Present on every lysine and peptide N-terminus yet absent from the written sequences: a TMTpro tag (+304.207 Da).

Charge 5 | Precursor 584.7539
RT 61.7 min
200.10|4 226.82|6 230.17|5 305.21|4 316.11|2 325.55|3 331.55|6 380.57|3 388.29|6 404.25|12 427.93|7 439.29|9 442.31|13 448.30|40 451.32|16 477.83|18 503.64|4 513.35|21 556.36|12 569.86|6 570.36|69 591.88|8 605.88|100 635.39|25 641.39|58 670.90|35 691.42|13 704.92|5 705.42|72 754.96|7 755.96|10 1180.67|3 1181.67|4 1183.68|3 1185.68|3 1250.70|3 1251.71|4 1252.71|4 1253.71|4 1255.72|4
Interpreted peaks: 451.32 (y1 +K); 442.31 (y2^2 +K); 477.83 (y3^2 +A); 513.35 (y4^2 +A); 635.39 (y6^2 +ED); 670.90 (y7^2 +A); 755.96 (y9^2 +VA); 448.30 (b3^2 +KGT); 570.36 (b5^2 +PF); 605.88 (b6^2 +A); 641.39 (b7^2 +A); 705.42 (b8^2 +Q); 754.96 (b9^2 +V); 439.29 (b3-18^2); 200.10 (internal AQ); 316.11 (internal AED); 305.21 (cleaved tag)
Rank 1: KGTPFAAQVAAEDAAKK
Confidence: secure, 99%
Competing matches: none close
Mods: only the fixed ones; Chemical formula: C107[13C]28H223N25[15N]8O36; Explained intensity: 80%; Bond coverage: 12 of 16; Species: Bdellovibrio bacteriovorus; Neutral mass: 2918.733 Da; Order not fixed by the main ion series: K1-T3, P4-F5, E12-D13

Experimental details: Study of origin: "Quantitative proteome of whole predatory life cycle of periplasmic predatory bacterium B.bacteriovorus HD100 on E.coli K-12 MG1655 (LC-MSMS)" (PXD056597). The origin of the sample is Bdellovibrio bacteriovorus HD100. Experimental condition: strain: HD100 and K-12 MG1655; material: cell pellet; genotype: wild type; medium: Ca/HEPES buffer. Protein digestion was performed with trypsin. Note that the instrument was Orbitrap Fusion Lumos.